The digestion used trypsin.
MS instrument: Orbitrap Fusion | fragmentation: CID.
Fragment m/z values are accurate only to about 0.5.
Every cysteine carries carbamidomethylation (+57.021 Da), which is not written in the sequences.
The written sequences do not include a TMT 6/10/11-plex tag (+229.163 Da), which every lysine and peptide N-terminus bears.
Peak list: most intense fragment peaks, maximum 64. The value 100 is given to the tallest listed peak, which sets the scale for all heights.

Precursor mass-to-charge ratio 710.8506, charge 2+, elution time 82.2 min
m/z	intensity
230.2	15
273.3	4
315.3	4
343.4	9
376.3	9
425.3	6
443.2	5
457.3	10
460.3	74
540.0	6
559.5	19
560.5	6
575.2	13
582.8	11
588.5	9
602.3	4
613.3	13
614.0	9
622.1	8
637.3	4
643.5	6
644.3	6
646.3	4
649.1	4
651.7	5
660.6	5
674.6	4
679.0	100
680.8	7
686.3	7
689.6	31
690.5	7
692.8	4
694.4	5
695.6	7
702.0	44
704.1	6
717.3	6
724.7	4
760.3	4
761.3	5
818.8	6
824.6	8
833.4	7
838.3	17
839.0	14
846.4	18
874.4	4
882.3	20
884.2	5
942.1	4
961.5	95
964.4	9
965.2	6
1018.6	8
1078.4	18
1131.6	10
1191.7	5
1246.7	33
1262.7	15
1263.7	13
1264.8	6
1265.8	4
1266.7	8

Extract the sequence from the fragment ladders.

The 2+ precursor at m/z 710.8506 corresponds to a neutral mass of 1419.687 Da.

The y-ion series, read from the C-terminus, with a start of 19.018 (water plus a proton):
y ion 460.3: +441.3 = a gap (residues unknown)
y ion 575.2: +114.9 = D
y ion 833.4: +258.2 = a mass that would fit E + E
y ion 964.4: +131.0 = M
y ion 1078.4: +114.0 = N
The gap from the last y ion to the whole peptide (MH+) is 342.3, which corresponds to L/I with the terminal +229.16

Stepping through the b ions from the N-terminus, beginning from a proton (1.007):
b1 343.4: +342.4 = L/I with the terminal +229.16
b2 457.3: +113.9 = N
b3 588.5: +131.2 = M
b4 717.3: +128.8 = E
b5 846.4: +129.1 = E
b6 961.5: +115.1 = D
b7 1018.6: +57.1 = G
b8 1131.6: +113.0 = L/I
b9 1246.7: +115.1 = D
The last b ion falls 156.0 short of MH+ minus water, which corresponds to R

Peptide: INMEEDGLDR | calculated mass: 1419.687 Da. These steps cannot tell L from I.

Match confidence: 99%
Labelled peaks:
| m/z | ion |
|---|---|
| 273.3 | y2-NH3+ |
| 315.3 | a1+ |
| 343.4 | b1+ |
| 443.2 | y4-NH3+ |
| 457.3 | b2+ |
| 460.3 | y4+ |
| 575.2 | y5+ |
| 588.5 | b3+ |
| 686.3 | y6-H2O+ |
| 702.0 | precursor-H2O++ |
| 717.3 | b4+ |
| 833.4 | y7+ |
| 846.4 | b5+ |
| 961.5 | b6+ |
| 964.4 | y8+ |
| 965.2 | y8+ iso1 |
| 1018.6 | b7+ |
| 1078.4 | y9+ |
| 1131.6 | b8+ |
| 1246.7 | b9+ |